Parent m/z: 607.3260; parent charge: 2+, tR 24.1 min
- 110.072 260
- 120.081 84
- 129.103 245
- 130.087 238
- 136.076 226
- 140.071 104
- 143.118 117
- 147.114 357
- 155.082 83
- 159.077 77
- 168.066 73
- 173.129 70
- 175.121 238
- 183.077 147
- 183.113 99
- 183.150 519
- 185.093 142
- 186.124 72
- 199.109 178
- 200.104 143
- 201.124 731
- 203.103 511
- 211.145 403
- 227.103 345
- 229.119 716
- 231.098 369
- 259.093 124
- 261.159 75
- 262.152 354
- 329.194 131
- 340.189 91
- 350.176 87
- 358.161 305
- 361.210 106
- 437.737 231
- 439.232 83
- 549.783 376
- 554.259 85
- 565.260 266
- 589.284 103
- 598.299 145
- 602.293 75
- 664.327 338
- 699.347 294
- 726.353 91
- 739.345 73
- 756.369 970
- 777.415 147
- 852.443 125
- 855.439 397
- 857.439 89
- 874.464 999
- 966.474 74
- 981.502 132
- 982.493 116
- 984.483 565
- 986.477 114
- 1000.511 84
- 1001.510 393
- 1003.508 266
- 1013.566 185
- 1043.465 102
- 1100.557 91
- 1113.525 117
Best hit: LPEPIVSTDSR
Estimated probability: 65%
Alternative assignments: IPEPLVSTDSR, probability 30%
The I/L forms fit the peaks equally well.
Neutral mass: 1212.637 Da
Annotated peaks (first sequence): 874.464 y8, 183.150 a2, 211.145 b2, 262.152 y2, 664.327 y6, 565.260 y5, 1003.508 y9, 175.121 y1, 437.737 y8^2, 777.415 y7, 986.477 y9-NH3, 1100.557 y10, 340.189 b3, 857.439 y8-NH3
Probable second peptide in the scan: VEEVGPYTYR, charge 2, m/z 606.80; its peaks: 229.119 b2, 358.161 b3, 439.232 y3, 602.293 y4, 699.347 y5, 756.369 y6, 855.439 y7, 984.483 y8, 1113.525 y9

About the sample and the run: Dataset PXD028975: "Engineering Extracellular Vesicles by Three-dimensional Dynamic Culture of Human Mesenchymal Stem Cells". The sample was prepared from Homo sapiens. Sample details: strain: primary bone marrow mesenchymal stem cells; material: extracellular vesicles from conditioned medium; treatment: 3D dynamic aggregate culture; medium: alpha-MEM with 10% EV-depleted fetal bovine serum; extract: PEG precipitation, S-trap digest, high pH reversed-phase fractionation. Digestion was done with trypsin. Instrument | Q Exactive HF.